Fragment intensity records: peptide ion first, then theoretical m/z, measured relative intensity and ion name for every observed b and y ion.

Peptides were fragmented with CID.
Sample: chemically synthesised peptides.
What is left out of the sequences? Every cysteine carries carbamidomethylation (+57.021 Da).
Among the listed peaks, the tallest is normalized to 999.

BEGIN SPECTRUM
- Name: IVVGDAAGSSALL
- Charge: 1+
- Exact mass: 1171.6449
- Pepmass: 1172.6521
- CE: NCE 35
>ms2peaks
(484.277, 20) [b5+]
(547.309, 10) [y6+]
(555.314, 10) [b6+]
(618.346, 30) [y7+]
(626.351, 60) [b7+]
(683.372, 60) [b8+]
(689.383, 40) [y8+]
(770.404, 140) [b9+]
(857.436, 80) [b10+]
(861.431, 80) [y10+]
(928.473, 400) [b11+]
(960.500, 110) [y11+]
(1041.557, 999) [b12+]
END SPECTRUM

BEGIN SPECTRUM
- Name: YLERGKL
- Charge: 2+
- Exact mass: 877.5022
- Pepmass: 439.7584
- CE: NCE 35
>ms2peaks
(132.102, 34) [y1+]
(260.197, 22) [y2+]
(277.155, 382) [b2+]
(281.653, 34) [b4++]
(301.685, 34) [y5++]
(317.218, 45) [y3+]
(358.227, 180) [y6++]
(374.211, 528) [b6++]
(406.197, 56) [b3+]
(473.319, 202) [y4+]
(562.298, 56) [b4+]
(602.362, 999) [y5+]
(619.320, 56) [b5+]
(715.446, 180) [y6+]
(747.415, 225) [b6+]
END SPECTRUM

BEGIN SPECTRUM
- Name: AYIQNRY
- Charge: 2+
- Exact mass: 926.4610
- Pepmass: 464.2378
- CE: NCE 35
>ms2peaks
(182.081, 512) [y1+]
(235.108, 615) [b2+]
(338.182, 333) [y2+]
(347.188, 640) [y5++]
(348.192, 307) [b3+]
(373.701, 410) [b6++]
(428.719, 461) [y6++]
(452.225, 487) [y3+]
(476.250, 102) [b4+]
(580.284, 819) [y4+]
(590.293, 51) [b5+]
(693.368, 999) [y5+]
(746.394, 435) [b6+]
END SPECTRUM

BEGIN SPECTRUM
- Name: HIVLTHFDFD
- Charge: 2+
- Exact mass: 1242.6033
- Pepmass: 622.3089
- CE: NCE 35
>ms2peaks
(251.150, 200) [b2+]
(281.113, 80) [y2+]
(350.219, 180) [b3+]
(351.208, 100) [b6++]
(396.140, 30) [y3+]
(424.742, 110) [b7++]
(447.703, 30) [y7++]
(463.303, 80) [b4+]
(482.256, 919) [b8++]
(497.237, 10) [y8++]
(543.209, 110) [y4+]
(555.790, 999) [b9++]
(564.350, 110) [b5+]
(680.267, 60) [y5+]
(701.409, 80) [b6+]
(781.315, 100) [y6+]
(848.478, 110) [b7+]
(894.399, 130) [y7+]
(963.505, 90) [b8+]
(993.468, 609) [y8+]
(1106.552, 80) [y9+]
END SPECTRUM

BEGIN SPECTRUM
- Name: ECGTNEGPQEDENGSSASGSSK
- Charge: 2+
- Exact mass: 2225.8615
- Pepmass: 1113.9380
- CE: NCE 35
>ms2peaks
(378.198, 100) [y4+]
(448.150, 10) [b4+]
(465.230, 220) [y5+]
(536.267, 190) [y6+]
(562.193, 120) [b5+]
(623.299, 220) [y7+]
(691.235, 140) [b6+]
(710.332, 120) [y8+]
(767.353, 350) [y9+]
(845.309, 40) [b8+]
(881.396, 400) [y10+]
(890.367, 100) [y18++]
(969.401, 260) [y20++]
(973.368, 60) [b9+]
(1010.439, 490) [y11+]
(1102.411, 120) [b10+]
(1125.465, 290) [y12+]
(1217.438, 290) [b11+]
(1254.508, 230) [y13+]
(1346.480, 110) [b12+]
(1382.567, 160) [y14+]
(1479.619, 420) [y15+]
(1536.641, 999) [y16+]
(1604.577, 30) [b15+]
(1665.683, 160) [y17+]
(1762.646, 80) [b17+]
(1779.726, 130) [y18+]
(1849.678, 50) [b18+]
(1906.699, 30) [b19+]
END SPECTRUM

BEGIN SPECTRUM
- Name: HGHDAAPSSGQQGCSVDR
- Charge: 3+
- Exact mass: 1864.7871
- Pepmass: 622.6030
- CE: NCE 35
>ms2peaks
(259.609, 20) [b5++]
(290.146, 90) [y2+]
(295.128, 80) [b6++]
(343.654, 70) [b7++]
(389.214, 20) [y3+]
(411.182, 100) [y7++]
(430.686, 170) [b9++]
(447.173, 50) [b4+]
(459.197, 10) [b10++]
(475.211, 120) [y8++]
(476.246, 360) [y4+]
(503.722, 50) [y9++]
(518.211, 70) [b5+]
(523.226, 240) [b11++]
(547.238, 140) [y10++]
(587.255, 989) [b12++]
(589.248, 999) [b6+]
(590.754, 80) [y11++]
(615.766, 210) [b13++]
(636.277, 240) [y5+]
(639.281, 619) [y12++]
(693.298, 609) [y6+]
(695.781, 310) [b14++]
(710.318, 50) [y14++]
(773.333, 90) [b8+]
(788.831, 120) [b16++]
(821.357, 380) [y7+]
(860.365, 70) [b9+]
(864.871, 30) [y17++]
(917.386, 40) [b10+]
(949.416, 80) [y8+]
(1006.437, 80) [y9+]
(1045.445, 100) [b11+]
(1093.469, 60) [y10+]
END SPECTRUM

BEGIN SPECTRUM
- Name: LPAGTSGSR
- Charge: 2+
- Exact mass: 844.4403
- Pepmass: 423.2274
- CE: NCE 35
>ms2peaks
(211.144, 60) [b2+]
(282.181, 30) [b3+]
(319.172, 20) [y3+]
(339.203, 10) [b4+]
(366.685, 999) [y8++]
(406.204, 60) [y4+]
(507.252, 30) [y5+]
(564.274, 110) [y6+]
(635.311, 240) [y7+]
(732.363, 50) [y8+]
END SPECTRUM